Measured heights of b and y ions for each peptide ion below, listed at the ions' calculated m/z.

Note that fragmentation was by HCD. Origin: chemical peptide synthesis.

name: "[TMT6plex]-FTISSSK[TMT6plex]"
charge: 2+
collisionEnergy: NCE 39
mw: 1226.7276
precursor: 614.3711
masses: [637.37,478.29,377.24,376.28,851.50,591.37,463.31,550.34,750.46,678.40,765.43]
heights: [1000,960,890,870,610,550,420,420,310,270,180]
label: ["y4+","b2+","b1+","y1+","y6+","b3+","y2+","y3+","y5+","b4+","b5+"]

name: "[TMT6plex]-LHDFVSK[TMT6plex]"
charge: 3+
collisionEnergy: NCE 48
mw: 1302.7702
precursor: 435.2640
masses: [343.25,240.66,463.31,298.17,595.34,480.31,376.28,562.38]
heights: [1000,670,430,310,240,180,170,70]
label: ["b1+","b2++","y2+","b3++","b3+","b2+","y1+","y3+"]

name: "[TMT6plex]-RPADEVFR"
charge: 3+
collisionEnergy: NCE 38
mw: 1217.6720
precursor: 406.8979
masses: [335.20,399.72,175.12,550.30,322.19,421.26,833.42,665.33,449.25,193.64,798.43,736.36,277.68,522.79,669.39,417.21,386.27,554.36,897.50,242.17]
heights: [1000,800,610,430,380,360,220,210,170,140,120,110,60,60,60,50,40,30,20,10]
label: ["b4++","b5++","y1+","y4+","y2+","y3+","y7+","y5+","b6++","b1++","b5+","y6+","b3++","b7++","b4+","y7++","b1+","b3+","b6+","b2++"]